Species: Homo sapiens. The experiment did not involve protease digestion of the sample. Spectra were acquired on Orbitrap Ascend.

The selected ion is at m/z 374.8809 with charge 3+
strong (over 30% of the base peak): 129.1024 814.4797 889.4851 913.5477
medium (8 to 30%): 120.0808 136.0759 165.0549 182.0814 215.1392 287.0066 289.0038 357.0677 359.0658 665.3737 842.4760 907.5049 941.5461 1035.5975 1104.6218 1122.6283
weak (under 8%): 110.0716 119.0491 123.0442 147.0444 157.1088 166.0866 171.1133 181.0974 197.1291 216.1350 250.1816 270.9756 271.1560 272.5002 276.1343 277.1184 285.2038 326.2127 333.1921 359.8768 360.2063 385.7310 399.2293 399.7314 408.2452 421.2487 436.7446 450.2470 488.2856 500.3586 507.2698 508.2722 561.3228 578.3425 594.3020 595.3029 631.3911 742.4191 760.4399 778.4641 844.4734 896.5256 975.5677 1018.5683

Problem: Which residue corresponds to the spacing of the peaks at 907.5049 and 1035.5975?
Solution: Peak-to-peak difference 128.0926; matches lysine (K), residue mass 128.0950.

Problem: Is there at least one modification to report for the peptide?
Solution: No modifications to list.

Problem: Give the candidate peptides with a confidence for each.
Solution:
* SKELSKRQF [0.99]

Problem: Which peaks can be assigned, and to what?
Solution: 120.08 [immonium F]; 166.09 [y1]; 216.14 [b2]; 276.13 [y2-H2O]; 277.12 [y2-NH3]; 333.19 [y5^2]; 450.25 [y3]; 578.34 [y4]; 665.37 [y5]; 778.46 [y6]; 889.49 [y7-H2O]; 907.50 [y7]; 1018.57 [y8-NH3]; 1035.60 [y8]; 1122.63 [parent]